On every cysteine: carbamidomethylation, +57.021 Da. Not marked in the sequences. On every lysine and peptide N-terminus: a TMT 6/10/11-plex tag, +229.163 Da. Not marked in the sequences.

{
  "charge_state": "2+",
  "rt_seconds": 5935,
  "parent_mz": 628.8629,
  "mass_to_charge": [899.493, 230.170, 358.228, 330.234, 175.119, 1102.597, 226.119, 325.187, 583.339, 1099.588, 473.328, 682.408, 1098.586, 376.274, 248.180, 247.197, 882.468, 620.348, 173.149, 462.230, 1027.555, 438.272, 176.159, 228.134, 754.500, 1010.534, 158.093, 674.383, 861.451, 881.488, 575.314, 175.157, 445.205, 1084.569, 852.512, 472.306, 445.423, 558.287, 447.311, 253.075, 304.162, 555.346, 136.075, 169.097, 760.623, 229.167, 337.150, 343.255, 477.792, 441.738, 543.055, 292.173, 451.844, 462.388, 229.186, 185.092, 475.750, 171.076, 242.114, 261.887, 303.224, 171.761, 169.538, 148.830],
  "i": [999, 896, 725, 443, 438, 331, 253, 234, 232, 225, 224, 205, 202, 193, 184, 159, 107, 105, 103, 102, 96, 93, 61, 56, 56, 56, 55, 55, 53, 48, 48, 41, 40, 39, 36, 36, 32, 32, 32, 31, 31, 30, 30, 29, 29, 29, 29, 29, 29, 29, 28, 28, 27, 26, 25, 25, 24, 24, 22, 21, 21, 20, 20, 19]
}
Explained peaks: y1-NH3 = 158.093, y1 = 175.119, internal PQ = 226.119, internal QV = 228.134, tag ion = 230.170, y2 = 304.162, internal PQV = 325.187, a1 = 330.234, b1 = 358.228, internal PQVL = 438.272, y8-NH3^2 = 441.738, y4-NH3 = 445.205, y4 = 462.230, a3 = 555.346, y5-NH3 = 558.287, y5 = 575.314, b3 = 583.339, p-NH3^2 = 620.348, y6 = 674.383, b4 = 682.408, b6 = 852.512, y8-H2O = 881.488, y8-NH3 = 882.468, y8 = 899.493
Sequence: QPQVLGTER, 99%
Elemental formula: C51[13C]4H94N15[15N]O17
Calculated monoisotopic mass: 1255.7087 Da
Matched intensity: 66%
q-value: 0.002
From protein: Apolipoprotein B receptor (APOBR, Q0VD83)
Residues: 427-435
Protein's organism: Homo sapiens
Observed mass: 1255.711 Da

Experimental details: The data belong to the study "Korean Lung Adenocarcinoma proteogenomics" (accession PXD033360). Material from Homo sapiens was analysed. Conditions of this sample: material: lung tissue; clinical group: never-smoker lung adenocarcinoma without EGFR or ALK alteration; extract: tryptic peptides, high-pH reversed-phase fraction, global proteome; fraction: 7. Proteins were proteolysed with trypsin. The fragmentation method was HCD, and the measurements were made on Q Exactive.